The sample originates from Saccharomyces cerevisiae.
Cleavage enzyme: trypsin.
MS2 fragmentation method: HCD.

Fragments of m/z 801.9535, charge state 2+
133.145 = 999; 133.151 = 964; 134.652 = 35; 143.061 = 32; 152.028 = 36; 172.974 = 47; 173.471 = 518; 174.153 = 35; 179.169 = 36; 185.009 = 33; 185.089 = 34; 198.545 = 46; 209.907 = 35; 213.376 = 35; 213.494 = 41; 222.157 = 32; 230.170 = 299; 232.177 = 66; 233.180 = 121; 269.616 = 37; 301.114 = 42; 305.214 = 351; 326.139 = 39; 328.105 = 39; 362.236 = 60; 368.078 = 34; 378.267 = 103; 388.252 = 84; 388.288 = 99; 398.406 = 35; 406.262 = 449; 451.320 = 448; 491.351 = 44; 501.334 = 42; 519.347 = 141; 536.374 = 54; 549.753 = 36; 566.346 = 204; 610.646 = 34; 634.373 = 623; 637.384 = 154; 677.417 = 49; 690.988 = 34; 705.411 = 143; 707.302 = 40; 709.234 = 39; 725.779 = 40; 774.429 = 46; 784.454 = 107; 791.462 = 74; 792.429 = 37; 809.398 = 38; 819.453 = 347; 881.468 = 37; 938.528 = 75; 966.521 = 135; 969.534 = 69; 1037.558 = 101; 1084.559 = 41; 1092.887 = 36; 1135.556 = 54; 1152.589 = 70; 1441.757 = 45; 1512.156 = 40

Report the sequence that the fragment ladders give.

With m/z 801.9535 and charge 2+, the precursor has a neutral mass of 1601.892 Da.

In the y series, reading runs from the C-terminus and begins at water plus a proton (19.018):
y1 451.320: +432.302 = K(+304.21)
y2 566.346: +115.026 = D
y3 637.384: +71.038 = A
y4 784.454: +147.070 = F
y6 969.534: +185.080 = maybe A + N, or G + Q; order not shown
y7 1084.559: +115.025 = D
Taking the last y ion from MH+ leaves 518.34 = maybe L/I + T, after taking off the terminal +304.21; order not shown

The b ions, taken from the N-terminus, build up from a proton (1.007):
b1 406.262: +405.255 = T with the terminal +304.21
b2 519.347: +113.085 = L/I
b3 634.373: +115.026 = D
b4 705.411: +71.038 = A
b5 819.453: +114.042 = N
b6 966.521: +147.068 = F
b7 1037.558: +71.037 = A
b8 1152.589: +115.031 = D
From the last b ion up to MH+ less water: 432.30 = K(+304.21)

Matched to [iTRAQ8plex]-TIDANFADK[iTRAQ8plex], 1601.887 Da calc. The masses do not tell L from I, so that choice is not read from the ladders.

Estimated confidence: firm
Annotated peaks: int(DAN) (301.114), intact tag (305.214), a1 (378.267), b1 (406.262), y1 (451.320), a2 (491.351), b2-H2O (501.334), b2 (519.347), y2 (566.346), b3 (634.373), y3 (637.384), a4 (677.417), b4 (705.411), y4 (784.454), a5 (791.462), b5 (819.453), y5-NH3 (881.468), a6 (938.528), b6 (966.521), y6 (969.534), b7 (1037.558), y7 (1084.559), b8-NH3 (1135.556), b8 (1152.589)